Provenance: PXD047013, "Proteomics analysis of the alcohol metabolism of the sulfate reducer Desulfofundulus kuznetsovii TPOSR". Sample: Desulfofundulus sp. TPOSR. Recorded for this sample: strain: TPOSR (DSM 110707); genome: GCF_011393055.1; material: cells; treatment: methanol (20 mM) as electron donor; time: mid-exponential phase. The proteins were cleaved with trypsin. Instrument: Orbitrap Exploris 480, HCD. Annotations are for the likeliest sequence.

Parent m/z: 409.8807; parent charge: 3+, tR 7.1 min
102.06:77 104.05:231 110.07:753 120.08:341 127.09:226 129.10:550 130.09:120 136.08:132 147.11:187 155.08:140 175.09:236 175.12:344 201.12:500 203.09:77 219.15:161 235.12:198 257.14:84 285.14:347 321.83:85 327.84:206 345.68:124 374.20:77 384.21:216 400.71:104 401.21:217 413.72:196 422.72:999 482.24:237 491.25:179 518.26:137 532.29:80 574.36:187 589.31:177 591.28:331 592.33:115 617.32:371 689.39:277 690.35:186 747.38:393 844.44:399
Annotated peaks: 110.07 imm H, 120.08 imm F, 127.09 internal PG-28, 155.08 internal PG, 175.12 y1, 219.15 a2, 235.12 internal HP, 257.14 internal FH-28, 285.14 internal FH, 327.84 y10^3+, 345.68 y7^2+, 374.20 y8^2+, 384.21 b3, 413.72 y9-18^2+, 422.72 y9^2+, 482.24 y10-18^2+, 491.25 y10^2+, 518.26 b11-18^2+, 532.29 y5, 589.31 y6, 690.35 y7, 747.38 y8, 844.44 y9
Peptide call: VFHPGTGGGKDR
Reliability: almost certain, 99%
Calculated mass: 1226.6156 Da | Matched intensity: 62% | Cleavages seen: 7 of 11 | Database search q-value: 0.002 | Order not fixed by the main ion series: V1-F2, G8-D11